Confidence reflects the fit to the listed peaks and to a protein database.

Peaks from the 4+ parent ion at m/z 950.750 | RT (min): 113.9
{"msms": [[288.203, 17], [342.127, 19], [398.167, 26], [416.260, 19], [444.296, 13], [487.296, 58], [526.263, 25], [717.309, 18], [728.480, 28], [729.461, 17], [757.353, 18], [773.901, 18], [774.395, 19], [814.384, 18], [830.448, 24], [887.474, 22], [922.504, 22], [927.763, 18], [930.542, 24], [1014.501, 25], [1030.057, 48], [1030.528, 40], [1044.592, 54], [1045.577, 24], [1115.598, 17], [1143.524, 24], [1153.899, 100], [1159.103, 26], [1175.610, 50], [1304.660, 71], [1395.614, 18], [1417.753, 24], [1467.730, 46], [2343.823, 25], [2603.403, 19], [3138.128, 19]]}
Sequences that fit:
  IVKPNGEKPDEFESGISQ[Deamidated]ALLELEMNSDLKAQLR: favoured, 80%
  another sequence or form: outside chance, 20%
Precursor neutral mass: 3798.971 Da
Ion assignments: {"y2": 288.203, "y3": 416.260, "y4": 487.296, "y6": 728.480, "y8": 930.542, "y9": 1044.592, "y10": 1175.610, "y11": 1304.660, "y12": 1417.753, "y13^2+": 773.901, "y14^2+": 830.448, "y16^2+": 922.504, "y18^2+": 1030.528, "y20^2+": 1115.598, "y21^2+": 1159.103, "y26^2+": 1467.730, "y31^3+": 1153.899, "b19^2+": 1014.501, "PNGE internal": 398.167, "PNGEK internal": 526.263}

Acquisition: Biological source: Homo sapiens. Conditions of this sample: material: cultured cells; fraction: HILIC fraction 14. Protease for the digest: trypsin. The fragmentation method was HCD.